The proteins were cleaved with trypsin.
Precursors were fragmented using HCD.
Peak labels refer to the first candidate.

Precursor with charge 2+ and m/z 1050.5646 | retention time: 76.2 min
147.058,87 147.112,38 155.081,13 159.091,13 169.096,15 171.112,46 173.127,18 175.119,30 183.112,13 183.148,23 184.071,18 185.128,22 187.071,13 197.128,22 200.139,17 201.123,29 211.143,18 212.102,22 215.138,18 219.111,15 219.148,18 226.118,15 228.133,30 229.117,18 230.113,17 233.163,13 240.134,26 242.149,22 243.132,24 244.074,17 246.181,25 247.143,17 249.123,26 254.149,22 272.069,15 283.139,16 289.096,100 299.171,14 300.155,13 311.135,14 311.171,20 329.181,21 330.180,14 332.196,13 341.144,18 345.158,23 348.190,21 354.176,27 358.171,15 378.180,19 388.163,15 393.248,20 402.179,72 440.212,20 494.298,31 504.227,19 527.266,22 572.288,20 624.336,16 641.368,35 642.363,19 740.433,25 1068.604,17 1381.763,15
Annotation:
m/z 147.112: y1 +K
m/z 246.181: y2 +V
m/z 393.248: y3 +F
m/z 494.298: y4 +T
m/z 641.368: y5 +F
m/z 740.433: y6 +V
m/z 1068.604: y10
m/z 1381.763: y13 +ALE
m/z 171.112: b2 +AV
m/z 345.158: b3 +C(+71.04)
m/z 572.288: b5 +NL
m/z 624.336: y5-NH3
m/z 212.102: internal-GAT-H2O
m/z 230.113: internal-GAT
m/z 300.155: internal-LEG
m/z 329.181: internal-GATV
m/z 330.180: internal-VFT-H2O
m/z 332.196: internal-LFA
m/z 348.190: internal-VFT
m/z 388.163: internal-VC(+71.04)N
m/z 402.179: internal-C(+71.04)NL
Potential peptides:
* AVC(+71.04)NLFALEGATVVFTFVK, 70%